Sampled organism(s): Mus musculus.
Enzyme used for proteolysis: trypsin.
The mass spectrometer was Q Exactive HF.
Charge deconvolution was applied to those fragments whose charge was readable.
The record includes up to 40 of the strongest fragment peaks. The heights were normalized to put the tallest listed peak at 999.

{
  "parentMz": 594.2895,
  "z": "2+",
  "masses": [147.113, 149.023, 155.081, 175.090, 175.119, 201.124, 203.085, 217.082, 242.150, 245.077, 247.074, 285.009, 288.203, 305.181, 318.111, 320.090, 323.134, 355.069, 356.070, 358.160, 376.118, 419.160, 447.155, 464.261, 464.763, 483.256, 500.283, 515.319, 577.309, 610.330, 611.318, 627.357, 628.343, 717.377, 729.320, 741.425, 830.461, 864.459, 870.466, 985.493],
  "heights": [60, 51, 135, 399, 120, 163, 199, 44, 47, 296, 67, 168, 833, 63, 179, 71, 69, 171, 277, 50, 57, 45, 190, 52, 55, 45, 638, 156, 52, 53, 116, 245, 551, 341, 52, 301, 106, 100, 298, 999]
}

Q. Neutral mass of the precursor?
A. Evaluating 2 × (m/z − 1.00728) gives 1186.564 Da.

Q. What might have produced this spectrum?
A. AMDEIQPDLR
Assignment confidence: near certain

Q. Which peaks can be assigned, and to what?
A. {"a2": 175.090, "y1": 175.119, "b2": 203.085, "int(DE-28)": 217.082, "int(IQ)": 242.150, "int(DE)": 245.077, "int(MD)": 247.074, "y2": 288.203, "b3": 318.111, "int(DEI)": 358.160, "int(MDE)": 376.118, "a4": 419.160, "b4": 447.155, "y4-17": 483.256, "y4": 500.283, "y5-18": 610.330, "y5-17": 611.318, "y5": 628.343, "y6": 741.425, "y7": 870.466, "y8": 985.493}